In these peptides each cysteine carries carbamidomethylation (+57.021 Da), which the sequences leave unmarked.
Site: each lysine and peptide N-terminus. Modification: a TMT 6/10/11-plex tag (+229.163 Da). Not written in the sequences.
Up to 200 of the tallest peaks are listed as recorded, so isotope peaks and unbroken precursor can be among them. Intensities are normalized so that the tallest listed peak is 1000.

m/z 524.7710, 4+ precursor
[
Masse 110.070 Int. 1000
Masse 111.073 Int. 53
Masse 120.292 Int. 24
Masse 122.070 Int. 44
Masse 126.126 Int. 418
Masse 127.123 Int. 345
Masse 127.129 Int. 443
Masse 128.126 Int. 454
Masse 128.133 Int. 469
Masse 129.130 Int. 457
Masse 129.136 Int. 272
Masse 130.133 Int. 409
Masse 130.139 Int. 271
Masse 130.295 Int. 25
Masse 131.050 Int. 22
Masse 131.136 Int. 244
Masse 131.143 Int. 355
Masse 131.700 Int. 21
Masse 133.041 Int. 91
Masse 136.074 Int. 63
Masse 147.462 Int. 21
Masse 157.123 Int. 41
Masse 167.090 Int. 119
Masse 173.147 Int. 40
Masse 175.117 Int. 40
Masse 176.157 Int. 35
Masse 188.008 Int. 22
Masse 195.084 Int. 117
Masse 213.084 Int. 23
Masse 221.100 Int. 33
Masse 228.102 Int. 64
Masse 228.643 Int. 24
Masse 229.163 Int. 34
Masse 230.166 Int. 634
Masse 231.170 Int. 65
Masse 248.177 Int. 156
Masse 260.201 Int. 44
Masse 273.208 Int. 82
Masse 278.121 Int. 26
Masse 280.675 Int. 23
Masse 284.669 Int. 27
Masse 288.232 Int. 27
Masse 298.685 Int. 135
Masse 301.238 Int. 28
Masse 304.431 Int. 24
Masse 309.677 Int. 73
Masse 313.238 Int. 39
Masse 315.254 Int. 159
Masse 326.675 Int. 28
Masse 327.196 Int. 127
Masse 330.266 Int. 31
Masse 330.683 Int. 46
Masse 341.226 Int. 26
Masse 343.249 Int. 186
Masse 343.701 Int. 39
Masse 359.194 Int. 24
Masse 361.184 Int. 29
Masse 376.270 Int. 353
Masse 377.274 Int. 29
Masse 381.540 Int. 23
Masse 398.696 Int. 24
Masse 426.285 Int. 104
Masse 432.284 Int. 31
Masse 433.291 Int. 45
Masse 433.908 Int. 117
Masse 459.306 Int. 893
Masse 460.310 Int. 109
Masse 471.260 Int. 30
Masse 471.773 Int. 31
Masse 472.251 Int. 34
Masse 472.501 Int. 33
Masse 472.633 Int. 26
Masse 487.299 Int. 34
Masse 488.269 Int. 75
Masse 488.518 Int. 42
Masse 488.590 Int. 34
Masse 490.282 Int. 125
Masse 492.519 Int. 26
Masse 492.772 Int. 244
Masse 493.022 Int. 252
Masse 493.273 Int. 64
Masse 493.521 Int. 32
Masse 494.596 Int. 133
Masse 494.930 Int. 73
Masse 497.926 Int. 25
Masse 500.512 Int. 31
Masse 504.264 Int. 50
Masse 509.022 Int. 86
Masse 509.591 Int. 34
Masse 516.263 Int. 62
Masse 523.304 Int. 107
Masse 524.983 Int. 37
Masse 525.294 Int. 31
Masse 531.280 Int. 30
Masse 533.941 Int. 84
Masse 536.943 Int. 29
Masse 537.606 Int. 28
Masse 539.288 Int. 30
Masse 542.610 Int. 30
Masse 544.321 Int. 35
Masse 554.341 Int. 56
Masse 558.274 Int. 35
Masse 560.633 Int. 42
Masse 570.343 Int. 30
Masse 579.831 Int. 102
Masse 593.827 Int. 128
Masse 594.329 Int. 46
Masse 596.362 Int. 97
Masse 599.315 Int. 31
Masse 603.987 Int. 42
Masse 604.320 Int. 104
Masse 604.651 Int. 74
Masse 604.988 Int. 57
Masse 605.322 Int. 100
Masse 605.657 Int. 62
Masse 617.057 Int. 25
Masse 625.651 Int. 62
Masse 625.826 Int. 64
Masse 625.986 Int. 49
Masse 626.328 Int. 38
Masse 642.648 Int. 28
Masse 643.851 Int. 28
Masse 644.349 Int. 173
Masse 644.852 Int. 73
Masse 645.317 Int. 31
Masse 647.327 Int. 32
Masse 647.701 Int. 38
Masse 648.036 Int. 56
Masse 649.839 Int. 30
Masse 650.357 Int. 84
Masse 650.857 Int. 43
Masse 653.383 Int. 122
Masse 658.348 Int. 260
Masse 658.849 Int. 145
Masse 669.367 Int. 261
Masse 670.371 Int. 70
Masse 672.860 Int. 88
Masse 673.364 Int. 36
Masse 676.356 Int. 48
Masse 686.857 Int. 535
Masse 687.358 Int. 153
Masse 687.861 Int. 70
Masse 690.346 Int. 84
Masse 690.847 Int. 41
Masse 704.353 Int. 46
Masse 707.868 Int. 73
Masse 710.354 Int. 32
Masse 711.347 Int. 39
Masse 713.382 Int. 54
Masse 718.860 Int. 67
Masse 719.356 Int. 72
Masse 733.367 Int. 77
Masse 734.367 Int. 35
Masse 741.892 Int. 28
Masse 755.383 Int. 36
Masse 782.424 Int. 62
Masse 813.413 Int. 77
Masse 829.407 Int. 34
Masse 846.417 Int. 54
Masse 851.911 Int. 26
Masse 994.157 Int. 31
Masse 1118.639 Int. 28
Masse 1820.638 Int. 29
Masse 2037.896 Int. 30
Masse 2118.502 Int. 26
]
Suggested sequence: LM(ox)QDCKEGHM(ox)K, probability 99%
Share of listed intensity explained: 59%
Cleavages seen: 7 of 10
From protein: Exocyst complex component 2 (Exoc2, Q9D4H1)
Protein positions: 384-394
Measured neutral mass: 2095.055 Da
Peak annotations:
immonium H 110.070
immonium H isotope 111.073
tag reporter 126.126
tag reporter 127.123
tag reporter 127.129
tag reporter 128.126
tag reporter 128.133
tag reporter 129.130
tag reporter 129.136
tag reporter 130.133
tag reporter 130.139
tag reporter 131.136
tag reporter 131.143
immonium C(cam) 133.041
tag ion 230.166
tag ion isotope 231.170
y(3)-CH4SO 2+ 298.685
a(1) 315.254
y(4)-CH4SO 2+ 327.196
y(3) 2+ 330.683
b(1) 343.249
y(4) 2+ 359.194
y(1) 376.270
y(1) isotope 377.274
b(2)-CH4SO 426.285
y(2)-CH4SO 459.306
y(2)-CH4SO isotope 460.310
b(2) 490.282
KEG internal 544.321
b(3)-CH4SO 554.341
y(6)-NH3 2+ 593.827
y(6)-NH3 2+ isotope 594.329
y(3)-CH4SO 596.362
b(6) 2+ 625.826
b(6) 2+ isotope 626.328
CKE internal 647.327
y(4)-CH4SO 653.383
b(4)-CH4SO 669.367
b(4)-CH4SO isotope 670.371
b(7) 2+ 690.346
b(7) 2+ isotope 690.847
CKEG internal 704.353
b(8) 2+ 718.860
b(8) 2+ isotope 719.356
b(4) 733.367
b(4) isotope 734.367
y(5)-CH4SO 782.424
y(5) 846.417

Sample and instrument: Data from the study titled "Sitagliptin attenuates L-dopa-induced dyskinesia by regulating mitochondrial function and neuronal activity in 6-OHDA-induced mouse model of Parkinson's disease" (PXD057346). The sample derives from Mus musculus. Sample details: run type: fraction series; material: striatum; mixed conditions: vehicle + L-dopa and sitagliptin + L-dopa; fraction: fraction 01. The digestion used trypsin. Fragmentation was carried out by HCD, with Orbitrap Exploris 240 as the instrument.